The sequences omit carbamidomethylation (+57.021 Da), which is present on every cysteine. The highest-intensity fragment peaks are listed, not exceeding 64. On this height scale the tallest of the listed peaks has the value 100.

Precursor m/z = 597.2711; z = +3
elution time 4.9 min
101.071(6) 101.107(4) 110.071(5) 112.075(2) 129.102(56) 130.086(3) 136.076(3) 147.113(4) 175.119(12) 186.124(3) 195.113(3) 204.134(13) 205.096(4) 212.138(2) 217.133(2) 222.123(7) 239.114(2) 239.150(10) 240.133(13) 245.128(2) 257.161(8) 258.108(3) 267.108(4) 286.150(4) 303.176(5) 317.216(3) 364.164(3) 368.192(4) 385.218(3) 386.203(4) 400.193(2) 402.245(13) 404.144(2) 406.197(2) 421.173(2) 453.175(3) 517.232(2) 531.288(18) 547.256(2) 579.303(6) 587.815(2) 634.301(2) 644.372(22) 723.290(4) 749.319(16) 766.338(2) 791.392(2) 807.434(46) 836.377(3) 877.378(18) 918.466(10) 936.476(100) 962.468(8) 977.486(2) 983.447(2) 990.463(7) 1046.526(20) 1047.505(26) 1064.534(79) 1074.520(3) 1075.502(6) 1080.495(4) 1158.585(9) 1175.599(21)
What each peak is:
147.113  y1 +K
204.134  y2 +G
364.164  y3 +C
723.290  y6 +CAQ
836.377  y7 +I
983.447  y8 +F
1080.495  y9 +P
267.108  b2 +HE
453.175  b4 +AD
129.102  y1-18
130.086  y1-17
186.124  y2-18
239.114  a2
101.071  Imm-Q
101.107  Imm-K
110.071  Imm-H
Peptide: HEADEKPFICAQCGK
Match probability: 90%
Modifications: only the fixed ones
Monoisotopic mass: 1788.7923 Da
Share of listed intensity explained: 18%
Bonds covered: 9 of 14
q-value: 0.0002
Residues whose order the peaks leave open: H1-E2, A3-D4, E5-K6, C10-Q12

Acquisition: Digestion was done with trypsin. Acquired on Orbitrap Fusion Lumos.